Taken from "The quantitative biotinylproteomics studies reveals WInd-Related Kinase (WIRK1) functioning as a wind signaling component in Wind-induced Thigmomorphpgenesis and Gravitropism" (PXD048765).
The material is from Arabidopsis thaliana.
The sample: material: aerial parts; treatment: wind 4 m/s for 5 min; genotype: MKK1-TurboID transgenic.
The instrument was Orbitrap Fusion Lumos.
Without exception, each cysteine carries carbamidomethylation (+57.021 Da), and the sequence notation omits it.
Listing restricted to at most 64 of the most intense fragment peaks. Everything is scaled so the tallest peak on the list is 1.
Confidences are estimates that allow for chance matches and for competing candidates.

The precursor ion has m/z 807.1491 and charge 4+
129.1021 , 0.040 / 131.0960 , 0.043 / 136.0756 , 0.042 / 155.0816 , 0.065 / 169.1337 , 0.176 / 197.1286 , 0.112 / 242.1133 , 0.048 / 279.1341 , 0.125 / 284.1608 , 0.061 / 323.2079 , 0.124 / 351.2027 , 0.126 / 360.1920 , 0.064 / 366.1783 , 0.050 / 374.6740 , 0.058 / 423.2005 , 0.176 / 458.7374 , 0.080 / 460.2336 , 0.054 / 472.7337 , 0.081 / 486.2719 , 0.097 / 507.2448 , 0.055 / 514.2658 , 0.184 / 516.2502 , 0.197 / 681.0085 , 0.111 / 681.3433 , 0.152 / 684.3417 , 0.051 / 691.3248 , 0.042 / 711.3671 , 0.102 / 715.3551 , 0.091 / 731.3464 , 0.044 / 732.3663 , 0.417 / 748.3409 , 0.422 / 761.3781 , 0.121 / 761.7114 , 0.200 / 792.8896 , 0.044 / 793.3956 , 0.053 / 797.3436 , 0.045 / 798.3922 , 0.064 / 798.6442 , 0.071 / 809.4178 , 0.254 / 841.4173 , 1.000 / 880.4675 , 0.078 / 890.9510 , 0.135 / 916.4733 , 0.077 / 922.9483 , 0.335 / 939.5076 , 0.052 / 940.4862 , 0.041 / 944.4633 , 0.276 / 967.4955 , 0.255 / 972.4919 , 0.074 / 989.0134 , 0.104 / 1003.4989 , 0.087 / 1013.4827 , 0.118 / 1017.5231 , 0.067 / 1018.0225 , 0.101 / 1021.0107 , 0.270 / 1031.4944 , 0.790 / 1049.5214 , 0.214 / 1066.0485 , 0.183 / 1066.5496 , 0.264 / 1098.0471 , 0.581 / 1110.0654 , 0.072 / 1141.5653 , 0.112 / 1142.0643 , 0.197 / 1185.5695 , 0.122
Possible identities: none found